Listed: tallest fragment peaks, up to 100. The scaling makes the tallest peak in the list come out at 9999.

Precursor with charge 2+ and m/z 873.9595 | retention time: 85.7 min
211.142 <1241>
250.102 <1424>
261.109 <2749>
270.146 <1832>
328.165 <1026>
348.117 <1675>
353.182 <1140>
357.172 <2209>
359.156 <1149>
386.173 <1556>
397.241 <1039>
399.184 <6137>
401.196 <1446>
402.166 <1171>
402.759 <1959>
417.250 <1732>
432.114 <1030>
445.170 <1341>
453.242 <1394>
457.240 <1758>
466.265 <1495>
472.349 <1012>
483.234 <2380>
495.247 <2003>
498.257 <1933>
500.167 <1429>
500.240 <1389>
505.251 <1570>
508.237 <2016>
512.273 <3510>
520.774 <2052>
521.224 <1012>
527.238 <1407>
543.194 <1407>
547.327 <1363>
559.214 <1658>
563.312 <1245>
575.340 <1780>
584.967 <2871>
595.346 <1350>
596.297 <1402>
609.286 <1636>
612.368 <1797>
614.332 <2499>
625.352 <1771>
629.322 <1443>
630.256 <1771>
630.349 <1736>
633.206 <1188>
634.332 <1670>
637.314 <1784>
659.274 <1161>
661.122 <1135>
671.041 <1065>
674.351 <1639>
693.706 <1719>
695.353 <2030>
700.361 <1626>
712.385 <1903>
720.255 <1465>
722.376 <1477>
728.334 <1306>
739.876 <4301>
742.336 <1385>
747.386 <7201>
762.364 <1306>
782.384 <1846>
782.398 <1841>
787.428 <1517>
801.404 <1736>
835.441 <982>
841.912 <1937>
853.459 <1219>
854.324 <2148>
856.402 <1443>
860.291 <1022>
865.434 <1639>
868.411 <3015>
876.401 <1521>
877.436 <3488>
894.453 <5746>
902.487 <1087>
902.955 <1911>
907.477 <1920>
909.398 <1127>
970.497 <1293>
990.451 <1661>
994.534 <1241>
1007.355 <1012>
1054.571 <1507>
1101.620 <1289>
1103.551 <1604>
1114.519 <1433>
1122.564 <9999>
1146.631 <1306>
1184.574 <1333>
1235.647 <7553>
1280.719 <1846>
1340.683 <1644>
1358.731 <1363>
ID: (+42.01)-LNEILDLFGDSLEVK - 0.90
Modifications: acetylation on the N-terminus | Precursor mass error: -2.5 ppm | Matched intensity: 29% | Bonds covered: 7 of 14 | Neutral mass: 1745.904 Da
Marked peaks: {"575.340": "y5", "747.386": "y7", "894.453": "y8", "1122.564": "y10", "1235.647": "y11", "270.146": "b2", "399.184": "b3", "512.273": "b4", "625.352": "b5", "853.459": "b7", "877.436": "y8-NH3", "495.247": "b4-NH3", "722.376": "b6-H2O", "835.441": "b7-H2O", "865.434": "prec-NH3 2+"}

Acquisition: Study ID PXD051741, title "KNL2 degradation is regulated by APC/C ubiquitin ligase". This one is from Arabidopsis thaliana. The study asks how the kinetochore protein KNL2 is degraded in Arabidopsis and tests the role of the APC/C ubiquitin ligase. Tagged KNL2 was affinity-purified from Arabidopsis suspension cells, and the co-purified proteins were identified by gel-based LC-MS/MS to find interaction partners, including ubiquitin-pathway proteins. Sample details: extract: IgG bead affinity purification, in-gel tryptic digest. Proteins were digested with trypsin. The instrument was maXis.